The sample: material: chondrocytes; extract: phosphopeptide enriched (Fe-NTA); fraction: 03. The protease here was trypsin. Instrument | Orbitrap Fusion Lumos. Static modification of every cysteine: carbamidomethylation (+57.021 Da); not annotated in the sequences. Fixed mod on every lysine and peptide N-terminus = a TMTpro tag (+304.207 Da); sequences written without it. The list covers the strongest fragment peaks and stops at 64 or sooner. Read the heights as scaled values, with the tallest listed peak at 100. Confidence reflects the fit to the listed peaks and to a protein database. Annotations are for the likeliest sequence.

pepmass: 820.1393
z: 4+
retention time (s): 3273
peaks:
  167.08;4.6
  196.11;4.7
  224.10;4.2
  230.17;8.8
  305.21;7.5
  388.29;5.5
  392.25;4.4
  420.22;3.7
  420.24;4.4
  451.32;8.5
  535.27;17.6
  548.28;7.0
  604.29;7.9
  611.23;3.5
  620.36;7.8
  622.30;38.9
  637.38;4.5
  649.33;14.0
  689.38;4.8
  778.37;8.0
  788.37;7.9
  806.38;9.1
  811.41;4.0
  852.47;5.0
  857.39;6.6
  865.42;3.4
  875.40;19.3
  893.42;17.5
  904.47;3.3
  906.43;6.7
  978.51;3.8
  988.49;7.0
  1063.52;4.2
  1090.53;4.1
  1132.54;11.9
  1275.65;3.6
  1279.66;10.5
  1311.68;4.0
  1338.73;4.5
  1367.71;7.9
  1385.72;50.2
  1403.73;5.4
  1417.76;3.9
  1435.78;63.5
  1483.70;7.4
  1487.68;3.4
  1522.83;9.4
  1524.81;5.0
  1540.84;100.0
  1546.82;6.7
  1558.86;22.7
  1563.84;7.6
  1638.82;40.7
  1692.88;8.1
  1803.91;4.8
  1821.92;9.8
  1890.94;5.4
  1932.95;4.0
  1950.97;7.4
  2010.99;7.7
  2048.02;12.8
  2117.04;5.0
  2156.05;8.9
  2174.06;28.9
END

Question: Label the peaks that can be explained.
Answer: 420.22 (y4), 548.28 (y6), 649.33 (y7), 778.37 (y8), 906.43 (y9), 1338.73 (y10), 1435.78 (y11), 1563.84 (y12), 1692.88 (y13), 1821.92 (y14), 1950.97 (y15), 2048.02 (y16), 420.24 (b1), 535.27 (b2), 622.30 (b3), 806.38 (b5), 893.42 (b6), 1063.52 (b8), 1417.76 (y11-H2O), 1546.82 (y12-NH3), 1803.91 (y14-H2O), 1932.95 (y15-H2O), 2117.04 (y17-H3PO4), 2174.06 (y18-H3PO4), 604.29 (b3-H2O), 788.37 (b5-H2O), 875.40 (b6-H2O), 988.49 (b7-H2O), 1132.54 (b9-H3PO4), 1487.68 (b12-H3PO4), 392.25 (a1), 865.42 (a6), 305.21 (intact tag)

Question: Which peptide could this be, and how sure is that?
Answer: DDSPSSLGS[Phospho]PEEEQPKQETGASASR
Chance of being right: 99%

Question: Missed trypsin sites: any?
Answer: 1, located after K16.

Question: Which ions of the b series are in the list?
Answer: b1, b2, b3, b5, b6 and b8.

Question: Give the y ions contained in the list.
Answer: y4, y6, y7, y8, y9, y10, y11, y12, y13, y14, y15 and y16.

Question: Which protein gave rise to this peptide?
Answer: Rho GTPase-activating protein 31 (Arhgap31, A6X8Z5), residues 1234 to 1258.